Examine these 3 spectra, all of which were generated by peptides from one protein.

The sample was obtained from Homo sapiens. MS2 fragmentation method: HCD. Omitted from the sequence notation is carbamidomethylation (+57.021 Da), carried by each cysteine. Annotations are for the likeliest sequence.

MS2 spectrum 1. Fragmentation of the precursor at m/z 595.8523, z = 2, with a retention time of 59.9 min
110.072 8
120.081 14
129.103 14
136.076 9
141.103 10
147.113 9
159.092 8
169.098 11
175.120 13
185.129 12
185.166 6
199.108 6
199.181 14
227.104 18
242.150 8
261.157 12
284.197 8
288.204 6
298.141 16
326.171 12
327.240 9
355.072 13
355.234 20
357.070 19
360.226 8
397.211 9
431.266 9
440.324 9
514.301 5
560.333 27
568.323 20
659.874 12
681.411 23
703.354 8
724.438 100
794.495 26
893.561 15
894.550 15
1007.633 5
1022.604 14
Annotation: {"147.11": "y1+", "261.16": "y3+", "360.23": "y4+", "431.27": "y5+", "568.32": "y6+", "681.41": "y7+", "794.50": "y8+", "893.56": "y9+", "1022.60": "y10+", "560.33": "y11++", "169.10": "b2+", "298.14": "b3+", "397.21": "b4+", "129.10": "y1-H2O+", "141.10": "a2+", "326.17": "PEV internal", "110.07": "immonium H"}
Rank 1: APEVILHAVGGK
Reliability: near certain, 99%
Close rivals: -

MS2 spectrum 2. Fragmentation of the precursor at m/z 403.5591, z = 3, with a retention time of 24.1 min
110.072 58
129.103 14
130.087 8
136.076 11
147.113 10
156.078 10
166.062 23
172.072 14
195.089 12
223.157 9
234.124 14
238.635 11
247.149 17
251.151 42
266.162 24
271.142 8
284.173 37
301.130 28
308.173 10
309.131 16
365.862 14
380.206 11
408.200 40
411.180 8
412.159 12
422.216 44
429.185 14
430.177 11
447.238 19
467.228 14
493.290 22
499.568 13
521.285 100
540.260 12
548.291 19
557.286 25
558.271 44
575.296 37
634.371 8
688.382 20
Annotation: {"147.11": "y1+", "284.17": "y2+", "447.24": "y3+", "575.30": "y4+", "688.38": "y5+", "548.29": "y9++", "365.86": "y9+++", "251.15": "b2+", "308.17": "b3+", "422.22": "b4+", "521.29": "b5+", "634.37": "b6+", "129.10": "y1-H2O+", "130.09": "y1-NH3+", "266.16": "y2-H2O+", "557.29": "y4-H2O+", "558.27": "y4-NH3+", "223.16": "a2+", "493.29": "a5+", "172.07": "GN internal", "195.09": "HG internal", "271.14": "GNV internal", "301.13": "YH internal", "309.13": "HGN internal", "408.20": "HGNV internal", "110.07": "immonium H", "136.08": "immonium Y"}
Rank 1: IHGNVLQYHK
Reliability: near certain, 99%
Close rivals: -

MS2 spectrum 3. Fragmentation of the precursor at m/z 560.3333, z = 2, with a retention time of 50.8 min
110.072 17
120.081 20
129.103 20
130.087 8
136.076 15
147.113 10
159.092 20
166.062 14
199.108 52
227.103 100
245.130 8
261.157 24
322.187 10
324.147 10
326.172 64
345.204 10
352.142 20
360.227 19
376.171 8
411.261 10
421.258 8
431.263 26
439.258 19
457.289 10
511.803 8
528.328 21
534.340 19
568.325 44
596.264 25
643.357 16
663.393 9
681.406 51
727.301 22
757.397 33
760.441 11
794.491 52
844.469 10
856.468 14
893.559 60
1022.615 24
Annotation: {"147.11": "y1+", "261.16": "y3+", "360.23": "y4+", "431.26": "y5+", "568.33": "y6+", "681.41": "y7+", "794.49": "y8+", "893.56": "y9+", "511.80": "y10++", "227.10": "b2+", "326.17": "b3+", "439.26": "b4+", "345.20": "b6++", "760.44": "b7+", "129.10": "y1-H2O+", "130.09": "y1-NH3+", "199.11": "a2+", "411.26": "a4+", "322.19": "LHA internal", "421.26": "LHAV internal", "110.07": "immonium H"}
Rank 1: PEVILHAVGGK
Reliability: near certain, 99%
Close rivals: -

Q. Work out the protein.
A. 3'(2'),5'-bisphosphate nucleotidase 1 (BPNT1, O95861).

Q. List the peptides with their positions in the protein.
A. APEVILHAVGGK (250-261), PEVILHAVGGK (251-261), IHGNVLQYHK (265-274).

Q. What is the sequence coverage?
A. 7%, that is 22 of 308 residues.